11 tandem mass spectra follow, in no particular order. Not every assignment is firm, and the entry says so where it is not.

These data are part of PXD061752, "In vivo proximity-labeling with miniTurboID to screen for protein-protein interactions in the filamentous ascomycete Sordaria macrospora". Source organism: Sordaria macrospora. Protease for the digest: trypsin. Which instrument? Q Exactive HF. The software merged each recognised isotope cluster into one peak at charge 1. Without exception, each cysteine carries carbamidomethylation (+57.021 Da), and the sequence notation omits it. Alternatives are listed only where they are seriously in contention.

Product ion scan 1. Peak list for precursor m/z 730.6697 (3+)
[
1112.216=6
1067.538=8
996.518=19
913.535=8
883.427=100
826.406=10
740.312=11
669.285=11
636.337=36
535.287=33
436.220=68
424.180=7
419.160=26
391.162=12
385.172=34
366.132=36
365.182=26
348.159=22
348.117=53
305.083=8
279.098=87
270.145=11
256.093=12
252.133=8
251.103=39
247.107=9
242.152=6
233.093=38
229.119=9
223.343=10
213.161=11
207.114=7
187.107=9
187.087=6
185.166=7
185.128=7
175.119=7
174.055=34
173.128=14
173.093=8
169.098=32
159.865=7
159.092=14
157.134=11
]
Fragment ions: no ion series assigned
Ranked matches: no reliable match

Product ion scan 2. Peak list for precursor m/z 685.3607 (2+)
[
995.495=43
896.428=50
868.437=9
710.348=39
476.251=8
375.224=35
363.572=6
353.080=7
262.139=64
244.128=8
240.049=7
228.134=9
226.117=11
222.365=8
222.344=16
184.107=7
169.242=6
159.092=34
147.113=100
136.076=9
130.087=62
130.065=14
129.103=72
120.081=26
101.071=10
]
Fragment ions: no ion series assigned
Ranked matches: no confident match

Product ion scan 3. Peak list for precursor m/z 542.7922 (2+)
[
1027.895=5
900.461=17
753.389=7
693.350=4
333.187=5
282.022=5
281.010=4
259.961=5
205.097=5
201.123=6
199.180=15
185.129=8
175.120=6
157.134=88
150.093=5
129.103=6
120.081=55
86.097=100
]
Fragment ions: immonium L/I = 86.097, immonium F = 120.081, a2 = 157.134, y1 = 175.120, b2 = 185.129, int. FG = 205.097, y3 = 333.187, y7 = 753.389, y8 = 900.461
Ranked matches:
* AIFGSYLASR (moderate)

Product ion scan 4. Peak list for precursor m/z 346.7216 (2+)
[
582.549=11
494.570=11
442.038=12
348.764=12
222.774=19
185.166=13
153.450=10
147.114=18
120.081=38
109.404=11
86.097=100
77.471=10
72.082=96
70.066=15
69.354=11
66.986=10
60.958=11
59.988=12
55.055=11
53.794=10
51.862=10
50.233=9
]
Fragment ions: no ion series assigned
Ranked matches: unknown

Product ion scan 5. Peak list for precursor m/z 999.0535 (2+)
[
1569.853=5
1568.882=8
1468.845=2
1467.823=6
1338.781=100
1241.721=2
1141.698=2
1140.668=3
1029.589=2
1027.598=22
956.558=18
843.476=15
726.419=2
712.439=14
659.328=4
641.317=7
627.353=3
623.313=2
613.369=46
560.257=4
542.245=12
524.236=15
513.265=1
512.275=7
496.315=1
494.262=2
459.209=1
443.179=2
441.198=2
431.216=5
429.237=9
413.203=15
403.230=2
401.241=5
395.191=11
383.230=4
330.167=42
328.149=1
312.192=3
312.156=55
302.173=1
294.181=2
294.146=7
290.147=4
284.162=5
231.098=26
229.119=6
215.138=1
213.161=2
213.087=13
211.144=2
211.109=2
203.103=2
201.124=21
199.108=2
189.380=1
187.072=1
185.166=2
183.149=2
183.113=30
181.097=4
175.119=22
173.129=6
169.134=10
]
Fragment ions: no ion series assigned
Ranked matches: not identified

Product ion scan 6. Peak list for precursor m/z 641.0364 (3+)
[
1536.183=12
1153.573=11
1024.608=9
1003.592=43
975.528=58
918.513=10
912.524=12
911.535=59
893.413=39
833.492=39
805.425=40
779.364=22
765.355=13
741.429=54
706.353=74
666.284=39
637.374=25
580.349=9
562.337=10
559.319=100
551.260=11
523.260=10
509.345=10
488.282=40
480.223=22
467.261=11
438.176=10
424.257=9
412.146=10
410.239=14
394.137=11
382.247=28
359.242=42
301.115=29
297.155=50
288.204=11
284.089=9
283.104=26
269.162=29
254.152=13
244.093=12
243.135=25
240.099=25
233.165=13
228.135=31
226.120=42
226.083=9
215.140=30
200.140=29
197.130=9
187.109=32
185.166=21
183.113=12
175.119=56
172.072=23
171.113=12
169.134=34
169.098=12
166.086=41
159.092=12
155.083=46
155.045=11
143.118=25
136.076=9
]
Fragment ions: y1 = 175.119, a2 = 200.140, b2 = 228.135, y2 = 288.204, y3 = 359.242, y4 = 488.282
Ranked matches:
* NLEERVKPEPLKEALR (weak)

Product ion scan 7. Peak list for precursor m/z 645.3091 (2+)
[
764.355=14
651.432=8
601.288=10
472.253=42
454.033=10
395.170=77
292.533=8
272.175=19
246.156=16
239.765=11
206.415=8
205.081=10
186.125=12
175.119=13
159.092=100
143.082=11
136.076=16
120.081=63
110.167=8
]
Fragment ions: immonium Y = 136.076, immonium W = 159.092, y1 = 175.119, y2 = 246.156, b3-H2O = 395.170, y4 = 472.253, y5 = 601.288, y6 = 764.355
Ranked matches:
* EPWLYEPEAR (strong)
Mass error: -4.0 ppm
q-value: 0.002

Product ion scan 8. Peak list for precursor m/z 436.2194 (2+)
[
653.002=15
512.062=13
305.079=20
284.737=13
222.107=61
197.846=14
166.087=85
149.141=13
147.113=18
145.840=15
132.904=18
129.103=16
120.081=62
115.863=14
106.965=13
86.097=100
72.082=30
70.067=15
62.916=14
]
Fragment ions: no ion series assigned
Ranked matches: no reliable match

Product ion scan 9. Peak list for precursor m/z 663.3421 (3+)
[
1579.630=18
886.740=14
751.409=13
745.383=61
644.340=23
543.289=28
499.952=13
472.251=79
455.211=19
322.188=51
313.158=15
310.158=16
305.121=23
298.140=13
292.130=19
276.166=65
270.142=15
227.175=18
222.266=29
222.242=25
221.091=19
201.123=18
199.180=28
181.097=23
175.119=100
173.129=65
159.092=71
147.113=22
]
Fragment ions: y1 = 175.119, b2 = 221.091, int. TAP = 270.142, int. PAE = 298.140, y4 = 472.251, y5 = 543.289, y6 = 644.340, y7 = 745.383
Ranked matches:
* YGLPYHAALASVTTAPAER (strong)
Mass error: -6.0 ppm
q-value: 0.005

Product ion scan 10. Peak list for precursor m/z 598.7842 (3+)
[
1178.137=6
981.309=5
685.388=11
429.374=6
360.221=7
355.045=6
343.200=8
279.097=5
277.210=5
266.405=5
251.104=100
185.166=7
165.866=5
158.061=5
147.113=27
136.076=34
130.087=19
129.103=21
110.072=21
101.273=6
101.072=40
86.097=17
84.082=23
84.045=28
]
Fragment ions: no ion series assigned
Ranked matches: no reliable match

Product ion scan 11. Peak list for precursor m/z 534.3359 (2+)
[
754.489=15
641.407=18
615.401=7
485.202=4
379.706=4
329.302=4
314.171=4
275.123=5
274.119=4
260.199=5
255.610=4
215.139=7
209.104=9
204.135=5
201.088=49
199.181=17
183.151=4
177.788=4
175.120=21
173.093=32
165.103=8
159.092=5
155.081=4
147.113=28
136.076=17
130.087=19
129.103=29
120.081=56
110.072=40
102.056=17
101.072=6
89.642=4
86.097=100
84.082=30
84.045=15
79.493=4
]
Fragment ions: immonium E-H2O = 84.045, immonium K-NH3 = 84.082, immonium L/I = 86.097, immonium Q = 101.072, immonium E = 102.056, y1-H2O = 129.103, y1-NH3 = 130.087, y1 = 147.113, a2 = 173.093, b2 = 201.088, y2 = 260.199, b3 = 314.171, y5 = 641.407, y6 = 754.489
Ranked matches:
* AELIQRPLK (weak)